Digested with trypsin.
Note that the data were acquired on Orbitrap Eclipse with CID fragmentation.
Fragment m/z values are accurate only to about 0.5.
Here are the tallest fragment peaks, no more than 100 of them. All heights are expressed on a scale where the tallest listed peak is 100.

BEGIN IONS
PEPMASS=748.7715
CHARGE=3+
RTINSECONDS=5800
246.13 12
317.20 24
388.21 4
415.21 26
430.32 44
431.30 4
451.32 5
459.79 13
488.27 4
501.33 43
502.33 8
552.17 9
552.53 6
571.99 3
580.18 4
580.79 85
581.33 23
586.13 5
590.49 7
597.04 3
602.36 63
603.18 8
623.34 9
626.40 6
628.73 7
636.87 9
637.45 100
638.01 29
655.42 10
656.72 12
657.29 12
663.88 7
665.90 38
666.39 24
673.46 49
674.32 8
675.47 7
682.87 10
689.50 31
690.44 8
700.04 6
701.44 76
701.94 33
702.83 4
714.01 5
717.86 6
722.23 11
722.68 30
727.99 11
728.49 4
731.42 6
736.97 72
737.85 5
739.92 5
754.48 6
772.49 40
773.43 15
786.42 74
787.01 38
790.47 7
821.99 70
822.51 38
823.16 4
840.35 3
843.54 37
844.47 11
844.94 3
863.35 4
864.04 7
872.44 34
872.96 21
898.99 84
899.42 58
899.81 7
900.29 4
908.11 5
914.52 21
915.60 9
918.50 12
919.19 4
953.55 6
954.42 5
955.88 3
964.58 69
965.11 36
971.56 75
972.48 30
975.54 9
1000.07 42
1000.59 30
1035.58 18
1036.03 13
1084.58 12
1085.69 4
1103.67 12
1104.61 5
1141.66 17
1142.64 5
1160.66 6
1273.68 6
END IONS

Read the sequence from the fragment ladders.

In neutral form, the 3+ precursor at m/z 748.7715 has a mass of 2243.293 Da.

y ions, from the C-terminus, starting at water plus a proton (19.018):
y2 246.13: +227.11 = maybe A + R, or L/I + N, or Q + V; order not shown
y3 317.20: +71.07 = A
y4 430.32: +113.12 = L/I
y5 501.33: +71.01 = A
y6 602.36: +101.03 = T
y7 673.46: +71.10 = A
y8 772.49: +99.03 = V
y9 843.54: +71.05 = A
y10 914.52: +70.98 = A
y11 971.56: +57.04 = G
y12 1084.58: +113.02 = L/I
y13 1141.66: +57.08 = G
Step from the final y ion to the whole peptide (MH+): 1102.64 = a gap that this step does not resolve

b ions in order from the N-terminus, measured from a proton (1.007):
b ion 590.49: +589.48 = maybe E + R, or V + W, after taking off the terminal +304.21; order not shown
b ion 689.50: +99.01 = V
b ion 790.47: +100.97 = T
b ion 918.50: +128.03 = maybe Q, or A + G; order not shown
b ion 975.54: +57.04 = G
b ion 1103.67: +128.13 = Q
b ion 1160.66: +56.99 = G
b ion 1273.68: +113.02 = L/I

Reading, N- to C-terminus: [gap 589.48]VT[gap 128.03]GQGLGAAVATALA[gap 227.11] (unresolved stretches are given as masses). L is written for L/I.

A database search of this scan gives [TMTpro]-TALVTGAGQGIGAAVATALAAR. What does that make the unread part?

[TMTpro]-TAL weighs 589.376, for the gap of 589.48.
GA weighs 128.059, for the gap of 128.03.
AR weighs 227.138, for the gap of 227.11.
Whole peptide: calculated 2243.292 Da, measured 2243.293.

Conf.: 0.99
Identified fragments: y2 (246.13) | y3 (317.20) | y4 (430.32) | y4 13C (431.30) | b7^2 (459.79) | y5 (501.33) | y5 13C (502.33) | b3 (590.49) | y6 (602.36) | y6 13C (603.18) | y14-H2O^2 (626.40) | b11^2 (637.45) | y15^2 (663.88) | b12^2 (665.90) | y7 (673.46) | y7 13C (674.32) | b4 (689.50) | b4 13C (690.44) | b13^2 (701.44) | y17^2 or b14-H2O^2 (727.99) | b14^2 (736.97) | y8-H2O (754.48) | y8 (772.49) | y8 13C (773.43) | b15^2 (786.42) | b5 (790.47) | b16^2 (821.99) | y9 (843.54) | y9 13C (844.47) | b17^2 (872.44) | b18-H2O^2 (898.99) | b18^2 (908.11) | y10 (914.52) | y10 13C (915.60) | b7 (918.50) | y11-H2O (953.55) | b19^2 (964.58) | y11 (971.56) | y11 13C (972.48) | b8 (975.54) | b20^2 (1000.07) | b21^2 (1035.58) | y12 (1084.58) | b9 (1103.67) | b9 13C (1104.61) | y13 (1141.66) | b10 (1160.66) | b11 (1273.68)